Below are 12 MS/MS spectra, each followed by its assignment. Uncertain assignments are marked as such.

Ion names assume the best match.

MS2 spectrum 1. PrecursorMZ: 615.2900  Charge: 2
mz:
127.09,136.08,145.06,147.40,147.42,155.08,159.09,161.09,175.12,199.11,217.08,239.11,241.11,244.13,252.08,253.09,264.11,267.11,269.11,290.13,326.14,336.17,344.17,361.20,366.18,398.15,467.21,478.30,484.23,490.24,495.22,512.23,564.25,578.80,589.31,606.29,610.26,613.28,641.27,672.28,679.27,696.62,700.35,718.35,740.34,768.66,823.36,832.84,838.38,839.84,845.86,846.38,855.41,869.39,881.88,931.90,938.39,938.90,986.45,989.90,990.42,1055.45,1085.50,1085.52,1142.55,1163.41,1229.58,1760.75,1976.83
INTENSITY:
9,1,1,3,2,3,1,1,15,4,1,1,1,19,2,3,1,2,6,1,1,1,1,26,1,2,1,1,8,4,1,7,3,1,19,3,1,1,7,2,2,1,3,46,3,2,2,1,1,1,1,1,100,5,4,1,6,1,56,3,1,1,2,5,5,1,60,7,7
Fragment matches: 175.12: y1 +R; 361.20: y2 +W; 490.24: y3 +E; 589.31: y4 +V; 718.35: y5 +E; 855.41: y6 +H; 986.45: y7 +M; 1085.52: y8 +V; 1142.55: y9 +G; 145.06: b2 +SG; 244.13: b3 +V; 512.23: b5 +MH; 641.27: b6 +E; 740.34: b7 +V; 869.39: b8 +E; 344.17: y2-NH3; 838.38: y6-NH3; 484.23: a5; 606.29: p-H2O 2+; 1229.58: p; 239.11: int. HE-CO; 241.11: int. MH-CO; 267.11: int. HE; 269.11: int. MH; 366.18: int. HEV; 398.15: int. MHE; 495.22: int. HEVE; 159.09: imm(W)
Hits:
* SGVMHEVEWR (99%)
Modified residues: none | Residues the ladder does not order: none

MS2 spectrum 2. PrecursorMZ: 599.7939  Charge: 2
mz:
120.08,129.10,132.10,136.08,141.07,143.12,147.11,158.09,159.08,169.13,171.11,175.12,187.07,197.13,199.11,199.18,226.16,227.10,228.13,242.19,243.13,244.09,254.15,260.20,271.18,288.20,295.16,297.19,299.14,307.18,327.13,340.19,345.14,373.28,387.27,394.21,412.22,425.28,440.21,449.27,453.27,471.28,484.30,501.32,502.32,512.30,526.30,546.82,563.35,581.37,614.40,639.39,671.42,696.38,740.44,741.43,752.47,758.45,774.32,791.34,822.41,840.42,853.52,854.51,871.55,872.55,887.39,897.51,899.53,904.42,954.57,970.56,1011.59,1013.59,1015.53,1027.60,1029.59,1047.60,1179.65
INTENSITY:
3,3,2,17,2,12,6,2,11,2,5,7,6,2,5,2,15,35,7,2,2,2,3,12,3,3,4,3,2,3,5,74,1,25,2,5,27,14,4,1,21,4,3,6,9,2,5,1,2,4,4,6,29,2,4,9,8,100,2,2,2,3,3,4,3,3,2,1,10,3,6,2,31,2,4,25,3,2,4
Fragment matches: 132.10: y1 +I; 295.16: y2 +Y; 791.34: b7; 904.42: b8 +L; 412.22: b4-CH4SO; 774.32: b7-NH3; 840.42: b8-CH4SO; 887.39: b8-NH3; 136.08: imm(Y)
Hits:
* TNLM[+15.9949]NSNLYI (90%)
Modified residues: oxidation on M4 | Residues the ladder does not order: T1-N7

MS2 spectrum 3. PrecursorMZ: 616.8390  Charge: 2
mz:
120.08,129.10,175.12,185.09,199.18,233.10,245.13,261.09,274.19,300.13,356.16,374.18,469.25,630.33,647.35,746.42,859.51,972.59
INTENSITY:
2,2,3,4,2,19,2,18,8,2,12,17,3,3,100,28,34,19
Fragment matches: 175.12: y1 +R; 274.19: y2 +V; 647.35: y5 +PFE; 746.42: y6 +V; 859.51: y7 +L; 972.59: y8 +L; 261.09: b2 +EM; 374.18: b3 +L; 630.33: y5-NH3; 356.16: b3-H2O; 469.25: b4-H2O; 233.10: a2; 245.13: int. PF; 120.08: imm(F)
Hits:
* EMLLVPFEVR (99%)
Modified residues: none | Residues the ladder does not order: E1-M2, P6-E8

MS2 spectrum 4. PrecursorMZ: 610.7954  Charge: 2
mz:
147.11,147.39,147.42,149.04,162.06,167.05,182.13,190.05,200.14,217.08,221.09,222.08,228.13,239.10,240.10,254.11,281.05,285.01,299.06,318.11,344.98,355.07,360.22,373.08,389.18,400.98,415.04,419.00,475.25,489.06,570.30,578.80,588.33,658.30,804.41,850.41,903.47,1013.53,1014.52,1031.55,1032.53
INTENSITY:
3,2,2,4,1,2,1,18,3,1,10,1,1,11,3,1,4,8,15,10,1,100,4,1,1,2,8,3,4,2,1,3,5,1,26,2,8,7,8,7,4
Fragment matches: 147.11: y1 +K; 360.22: y3 +NV; 475.25: y4 +D; 588.33: y5 +I; 804.41: y7 +SE; 903.47: y8 +V; 1031.55: y9 +Q; 190.05: b1 +[+42.0106]-M[+15.9949]; 318.11: b2 +Q; 1013.53: y9-H2O; 1014.52: y9-NH3; 254.11: b2-CH4SO; 162.06: a1; 389.18: a3
Hits:
* [+42.0106]-M[+15.9949]QVSEIDNVK (99%)
Modified residues: acetylation on the N-terminus and oxidation on M1 | Residues the ladder does not order: S4-E5, N8-V9

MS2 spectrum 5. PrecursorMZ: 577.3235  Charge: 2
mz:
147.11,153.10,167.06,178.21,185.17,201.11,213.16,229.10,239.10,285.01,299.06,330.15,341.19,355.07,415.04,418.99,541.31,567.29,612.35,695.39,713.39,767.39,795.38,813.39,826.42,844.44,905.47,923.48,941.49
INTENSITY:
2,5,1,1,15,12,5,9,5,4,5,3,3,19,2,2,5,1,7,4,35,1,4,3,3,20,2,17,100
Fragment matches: 147.11: y1 +K; 341.19: y3 +GH; 541.31: y5 +SL; 612.35: y6 +A; 713.39: y7 +T; 844.44: y8 +M; 941.49: y9 +P; 213.16: b2 +LV; 695.39: y7-H2O; 826.42: y8-H2O; 923.48: y9-H2O; 185.17: a2; 201.11: int. PM-CO; 229.10: int. PM; 330.15: int. PMT
Hits:
* LVPMTASLGHK (99%)
Modified residues: none | Residues the ladder does not order: L1-V2, S7-L8, G9-H10

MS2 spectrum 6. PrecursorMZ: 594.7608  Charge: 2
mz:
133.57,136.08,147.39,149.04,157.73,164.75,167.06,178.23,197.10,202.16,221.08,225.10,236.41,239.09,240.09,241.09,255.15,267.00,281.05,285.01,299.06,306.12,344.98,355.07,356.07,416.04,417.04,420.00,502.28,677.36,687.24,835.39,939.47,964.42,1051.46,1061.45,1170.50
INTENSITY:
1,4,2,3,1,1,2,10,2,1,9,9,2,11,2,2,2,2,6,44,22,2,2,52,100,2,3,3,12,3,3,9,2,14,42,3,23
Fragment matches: 502.28: y4; 835.39: y7 +MSD; 964.42: y8 +E; 1051.46: y9 +S; 225.10: b2 +HS; 687.24: b6; 255.15: y2-NH3; 197.10: a2
Hits:
* HSEMSDMVPR (90%)
Modified residues: none | Residues the ladder does not order: M4-D6, M7-R10

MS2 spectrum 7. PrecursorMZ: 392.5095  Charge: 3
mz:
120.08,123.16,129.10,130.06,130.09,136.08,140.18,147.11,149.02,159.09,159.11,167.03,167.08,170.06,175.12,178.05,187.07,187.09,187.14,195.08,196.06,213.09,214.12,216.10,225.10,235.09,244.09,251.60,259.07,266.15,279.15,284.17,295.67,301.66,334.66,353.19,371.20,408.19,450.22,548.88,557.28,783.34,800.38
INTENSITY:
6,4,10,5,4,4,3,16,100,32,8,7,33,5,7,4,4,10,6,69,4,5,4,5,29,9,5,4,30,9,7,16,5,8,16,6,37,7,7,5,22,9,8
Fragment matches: 147.11: y1 +K; 284.17: y2 +H; 371.20: y3 +S; 557.28: y4 +W; 279.15: y4 2+; 800.38: y6 +NE; 450.22: y7 2+ +V; 129.10: y1-H2O; 130.09: y1-NH3; 334.66: y5-H2O 2+; 783.34: y6-NH3; 213.09: b2-CH4SO; 259.07: b2-H2O; 159.09: imm(W)
Hits:
* EM[+15.9949]VNEWSHK (99%)
Modified residues: oxidation on M2 | Residues the ladder does not order: E1-M2, N4-E5

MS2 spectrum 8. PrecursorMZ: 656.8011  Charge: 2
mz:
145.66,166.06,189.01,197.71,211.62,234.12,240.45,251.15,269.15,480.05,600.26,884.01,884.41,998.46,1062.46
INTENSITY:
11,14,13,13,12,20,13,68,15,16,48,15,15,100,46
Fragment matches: 1062.46: y9; 600.26: y10 2+ +H; 251.15: b2 +LH; 884.41: y8-CH4SO; 998.46: y9-CH4SO
Hits:
* LHNDDM[+15.9949]PALDR (60%)

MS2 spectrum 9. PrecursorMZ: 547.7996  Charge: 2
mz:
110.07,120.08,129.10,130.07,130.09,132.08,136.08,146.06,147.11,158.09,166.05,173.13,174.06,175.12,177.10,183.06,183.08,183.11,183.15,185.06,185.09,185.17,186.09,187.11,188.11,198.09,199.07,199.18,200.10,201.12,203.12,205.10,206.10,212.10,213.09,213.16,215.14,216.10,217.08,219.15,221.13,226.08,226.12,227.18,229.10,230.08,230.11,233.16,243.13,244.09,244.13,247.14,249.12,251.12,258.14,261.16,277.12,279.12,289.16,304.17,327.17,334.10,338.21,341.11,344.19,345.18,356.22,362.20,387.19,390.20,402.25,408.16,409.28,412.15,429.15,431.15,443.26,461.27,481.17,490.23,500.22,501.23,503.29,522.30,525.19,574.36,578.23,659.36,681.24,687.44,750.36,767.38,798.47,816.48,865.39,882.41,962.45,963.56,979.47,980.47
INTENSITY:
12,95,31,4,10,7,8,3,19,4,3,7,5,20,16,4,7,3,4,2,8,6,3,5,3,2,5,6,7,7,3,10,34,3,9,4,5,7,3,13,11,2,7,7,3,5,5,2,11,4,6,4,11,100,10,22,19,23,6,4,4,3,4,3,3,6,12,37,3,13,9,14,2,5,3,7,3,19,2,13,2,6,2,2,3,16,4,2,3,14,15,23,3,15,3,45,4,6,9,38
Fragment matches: 147.11: y1 +K; 261.16: y2 +N; 362.20: y3 +T; 461.27: y4 +V; 574.36: y5 +L; 687.44: y6 +L; 816.48: y7 +E; 963.56: y8 +F; 279.12: b2 +MF; 408.16: b3 +E; 129.10: y1-H2O; 130.09: y1-NH3; 244.13: y2-NH3; 344.19: y3-H2O; 345.18: y3-NH3; 443.26: y4-H2O; 798.47: y7-H2O; 251.12: a2; 338.21: int. ELL-H2O; 356.22: int. ELL; 390.20: int. FEL; 503.29: int. FELL; 120.08: imm(F)
Hits:
* MFELLVTNK (99%)
Modified residues: none | Residues the ladder does not order: none

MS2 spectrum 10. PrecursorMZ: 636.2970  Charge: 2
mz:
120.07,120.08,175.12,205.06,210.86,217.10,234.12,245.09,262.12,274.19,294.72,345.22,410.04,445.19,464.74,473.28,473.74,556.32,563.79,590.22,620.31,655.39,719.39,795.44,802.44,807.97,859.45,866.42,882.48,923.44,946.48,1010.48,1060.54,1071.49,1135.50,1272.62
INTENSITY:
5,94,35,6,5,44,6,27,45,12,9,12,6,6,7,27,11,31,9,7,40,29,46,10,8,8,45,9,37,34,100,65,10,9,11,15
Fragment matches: 175.12: y1 +R; 274.19: y2 +V; 345.22: y3 +A; 473.28: y4 +Q; 620.31: y5 +M[+15.9949]; 719.39: y6 +V; 866.42: y7 +M[+15.9949]; 923.44: y8 +G; 1010.48: y9 +S; 262.12: b2 +FN; 556.32: y5-CH4SO; 655.39: y6-CH4SO; 859.45: y8-CH4SO; 946.48: y9-CH4SO; 245.09: b2-NH3; 234.12: a2; 205.06: int. GM[+15.9949]; 120.08: imm(F)
Hits:
* FNSGM[+15.9949]VM[+15.9949]QAVR (99%)
Modified residues: oxidation on M5 and oxidation on M7 | Residues the ladder does not order: F1-N2

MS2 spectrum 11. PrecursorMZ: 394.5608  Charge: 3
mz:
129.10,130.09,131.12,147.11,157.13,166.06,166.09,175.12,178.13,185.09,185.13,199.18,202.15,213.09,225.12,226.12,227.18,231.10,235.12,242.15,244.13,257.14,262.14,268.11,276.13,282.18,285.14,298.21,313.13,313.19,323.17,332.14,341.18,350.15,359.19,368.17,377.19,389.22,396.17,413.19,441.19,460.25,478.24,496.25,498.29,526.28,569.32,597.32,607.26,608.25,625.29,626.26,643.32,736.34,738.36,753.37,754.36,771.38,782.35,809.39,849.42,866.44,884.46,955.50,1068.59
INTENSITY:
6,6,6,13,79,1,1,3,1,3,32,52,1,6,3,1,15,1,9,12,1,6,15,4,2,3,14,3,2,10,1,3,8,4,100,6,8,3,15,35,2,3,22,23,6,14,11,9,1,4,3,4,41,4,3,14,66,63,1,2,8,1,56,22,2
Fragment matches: 147.11: y1 +K; 262.14: y2 +D; 359.19: y3 +P; 496.25: y4 +H; 643.32: y5 +F; 771.38: y6 +Q; 884.46: y7 +L; 955.50: y8 +A; 1068.59: y9 +L; 227.18: b2 +IL; 298.21: b3 +A; 129.10: y1-H2O; 130.09: y1-NH3; 244.13: y2-H2O; 341.18: y3-H2O; 478.24: y4-H2O; 753.37: y6-H2O; 754.36: y6-NH3; 377.19: y6-H2O 2+; 526.28: y9-NH3 2+; 199.18: a2; 157.13: int. LA-CO; 185.09: int. PD-CO; 185.13: int. LA; 213.09: int. PD; 235.12: int. HP; 242.15: int. LQ; 257.14: int. FH-CO; 276.13: int. QF; 285.14: int. FH; 313.19: int. ALQ; 350.15: int. HPD; 389.22: int. LQF; 413.19: int. QFH
Hits:
* ILALQFHPDK (99%)
Modified residues: none | Residues the ladder does not order: none

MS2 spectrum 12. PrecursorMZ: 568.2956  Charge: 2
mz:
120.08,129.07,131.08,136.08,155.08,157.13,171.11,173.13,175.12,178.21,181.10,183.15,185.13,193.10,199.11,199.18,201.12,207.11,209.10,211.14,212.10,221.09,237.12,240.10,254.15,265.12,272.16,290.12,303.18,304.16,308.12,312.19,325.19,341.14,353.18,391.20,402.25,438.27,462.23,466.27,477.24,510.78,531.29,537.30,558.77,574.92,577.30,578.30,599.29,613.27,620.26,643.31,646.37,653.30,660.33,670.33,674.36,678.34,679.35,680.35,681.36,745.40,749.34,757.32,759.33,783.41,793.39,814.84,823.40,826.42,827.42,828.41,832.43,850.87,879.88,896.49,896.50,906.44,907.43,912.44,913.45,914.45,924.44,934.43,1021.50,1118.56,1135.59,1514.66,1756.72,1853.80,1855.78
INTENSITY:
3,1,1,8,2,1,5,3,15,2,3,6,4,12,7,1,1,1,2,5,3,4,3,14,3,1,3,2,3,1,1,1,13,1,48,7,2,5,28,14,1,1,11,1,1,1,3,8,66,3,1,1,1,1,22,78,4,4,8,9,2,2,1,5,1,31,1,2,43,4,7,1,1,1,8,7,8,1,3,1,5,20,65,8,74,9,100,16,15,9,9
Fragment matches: 175.12: y1 +R; 304.16: y2 +E; 391.20: y3 +S; 462.23: y4 +A; 599.29: y5 +H; 670.33: y6 +A; 783.41: y7 +L; 896.50: y8 +L; 240.10: b2 +[-17.0265]-QQ; 353.18: b3 +L; 466.27: b4 +L; 537.30: b5 +A; 674.36: b6 +H; 745.40: b7 +A; 832.43: b8 +S; 653.30: y6-NH3; 212.10: a2; 325.19: a3; 438.27: a4; 646.37: a6; 1135.59: p
Hits:
* [-17.0265]-QQLLAHASER (99%)
Modified residues: cyclisation to pyroglutamate on the N-terminus | Residues the ladder does not order: Q1-Q2

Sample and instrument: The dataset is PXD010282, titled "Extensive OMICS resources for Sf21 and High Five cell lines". The study covers Spodoptera frugiperda and Trichoplusia ni. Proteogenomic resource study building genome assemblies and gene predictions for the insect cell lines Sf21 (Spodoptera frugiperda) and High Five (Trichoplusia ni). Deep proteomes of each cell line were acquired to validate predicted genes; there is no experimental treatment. Digestion was done with trypsin. Charge deconvolution was applied to those fragments whose charge was readable.